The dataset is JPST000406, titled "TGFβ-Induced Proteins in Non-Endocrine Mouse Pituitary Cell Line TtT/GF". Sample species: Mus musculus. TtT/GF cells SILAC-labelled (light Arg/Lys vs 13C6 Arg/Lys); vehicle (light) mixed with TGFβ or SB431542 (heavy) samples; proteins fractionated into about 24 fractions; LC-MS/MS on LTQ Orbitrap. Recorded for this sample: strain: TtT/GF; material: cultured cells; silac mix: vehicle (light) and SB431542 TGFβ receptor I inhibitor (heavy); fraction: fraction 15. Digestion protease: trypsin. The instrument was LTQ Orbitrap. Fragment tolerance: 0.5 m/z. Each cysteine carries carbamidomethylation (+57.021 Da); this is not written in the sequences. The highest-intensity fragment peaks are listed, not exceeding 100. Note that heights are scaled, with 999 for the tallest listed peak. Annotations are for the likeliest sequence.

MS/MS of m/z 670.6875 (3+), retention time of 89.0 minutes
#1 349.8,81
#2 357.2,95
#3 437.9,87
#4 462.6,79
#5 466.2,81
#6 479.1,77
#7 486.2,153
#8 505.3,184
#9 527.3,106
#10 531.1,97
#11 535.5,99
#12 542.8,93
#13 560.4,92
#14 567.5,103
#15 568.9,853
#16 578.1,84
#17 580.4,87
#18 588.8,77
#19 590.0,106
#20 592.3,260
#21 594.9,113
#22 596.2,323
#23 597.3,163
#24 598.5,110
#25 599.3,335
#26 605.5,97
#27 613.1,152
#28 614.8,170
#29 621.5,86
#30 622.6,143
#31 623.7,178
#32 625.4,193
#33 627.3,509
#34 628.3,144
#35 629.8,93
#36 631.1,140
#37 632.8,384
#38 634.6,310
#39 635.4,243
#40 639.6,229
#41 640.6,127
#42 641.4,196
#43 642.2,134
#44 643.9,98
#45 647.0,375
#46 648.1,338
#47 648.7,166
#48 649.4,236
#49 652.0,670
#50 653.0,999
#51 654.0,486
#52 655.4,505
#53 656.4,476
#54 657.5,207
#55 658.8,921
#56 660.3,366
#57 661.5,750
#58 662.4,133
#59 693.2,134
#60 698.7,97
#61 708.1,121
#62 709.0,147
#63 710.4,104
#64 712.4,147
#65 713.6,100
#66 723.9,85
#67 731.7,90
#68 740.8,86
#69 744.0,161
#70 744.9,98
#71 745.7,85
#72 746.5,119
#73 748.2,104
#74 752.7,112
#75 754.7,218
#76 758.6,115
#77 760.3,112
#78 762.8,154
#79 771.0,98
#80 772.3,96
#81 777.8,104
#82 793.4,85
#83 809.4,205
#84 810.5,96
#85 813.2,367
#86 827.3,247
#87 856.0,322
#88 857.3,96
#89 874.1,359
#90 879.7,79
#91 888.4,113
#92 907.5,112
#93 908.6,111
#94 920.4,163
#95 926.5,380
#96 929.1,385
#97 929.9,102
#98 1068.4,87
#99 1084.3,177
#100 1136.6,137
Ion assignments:
| m/z | ion |
|---|---|
| 357.2 | y3 +GFK(+6) |
| 813.2 | y7 |
| 926.5 | y8 +L |
| 568.9 | y10²⁺ +PL |
| 632.8 | y11²⁺ +Q |
| 754.7 | y13²⁺ +ML |
| 874.1 | b10 |
| 486.2 | b11²⁺ +P |
| 1084.3 | b12 +L |
| 542.8 | b12²⁺ |
| 599.3 | b13²⁺ +L |
| 777.8 | b16²⁺ +DNQ |
| 827.3 | b17²⁺ +V |
| 856.0 | b18²⁺ +G |
| 929.1 | b19²⁺ +F |
Candidate: AGGSASAMLQPLLDNQVGFK(+6) [90%]
Mods: a heavy SILAC label on K20; Error: +2.9 ppm; Bond coverage: 10 of 19; Source protein: Proteasome subunit beta type-1 (Psmb1, O09061); Protein's organism: Mus musculus; Residues the ladder does not order: A1-A7, M8-L9, D14-Q16